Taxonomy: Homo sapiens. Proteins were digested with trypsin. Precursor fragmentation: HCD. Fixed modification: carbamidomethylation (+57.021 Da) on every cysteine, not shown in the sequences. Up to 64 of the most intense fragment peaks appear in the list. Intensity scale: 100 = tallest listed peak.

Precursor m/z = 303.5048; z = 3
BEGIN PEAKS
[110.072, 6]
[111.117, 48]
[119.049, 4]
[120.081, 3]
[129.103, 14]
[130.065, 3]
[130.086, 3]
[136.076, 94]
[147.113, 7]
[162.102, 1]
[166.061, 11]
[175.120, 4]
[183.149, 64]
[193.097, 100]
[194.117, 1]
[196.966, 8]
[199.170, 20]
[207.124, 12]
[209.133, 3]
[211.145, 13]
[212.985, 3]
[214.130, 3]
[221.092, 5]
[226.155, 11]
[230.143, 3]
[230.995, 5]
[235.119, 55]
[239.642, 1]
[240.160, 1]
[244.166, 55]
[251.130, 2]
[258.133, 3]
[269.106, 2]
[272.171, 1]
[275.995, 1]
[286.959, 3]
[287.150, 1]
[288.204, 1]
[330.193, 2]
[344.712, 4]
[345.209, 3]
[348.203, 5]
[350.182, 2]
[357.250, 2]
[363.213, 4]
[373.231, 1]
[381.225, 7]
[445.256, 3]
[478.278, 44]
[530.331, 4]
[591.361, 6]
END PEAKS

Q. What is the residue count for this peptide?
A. Number of residues: 8.

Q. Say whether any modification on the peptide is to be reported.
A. No, nothing to report.

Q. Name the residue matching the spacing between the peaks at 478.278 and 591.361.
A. Difference 113.083, in line with leucine or isoleucine (L/I) (residue mass 113.084).

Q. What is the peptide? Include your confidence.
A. GYPLPHPK (confidence 99%)

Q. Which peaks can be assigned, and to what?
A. 110.072 immonium H, 129.103 y1-H2O, 130.086 y1-NH3, 136.076 immonium Y, 147.113 y1, 183.149 internal PL-CO, 193.097 a2, 207.124 internal PH-CO, 211.145 internal PL, 221.092 b2, 226.155 y2-H2O, 230.143 y6^3, 235.119 internal PH, 239.642 y4^2, 244.166 y2, 344.712 y6^2, 348.203 internal LPH, 363.213 y3-H2O, 381.225 y3, 445.256 internal PLPH, 478.278 y4, 591.361 y5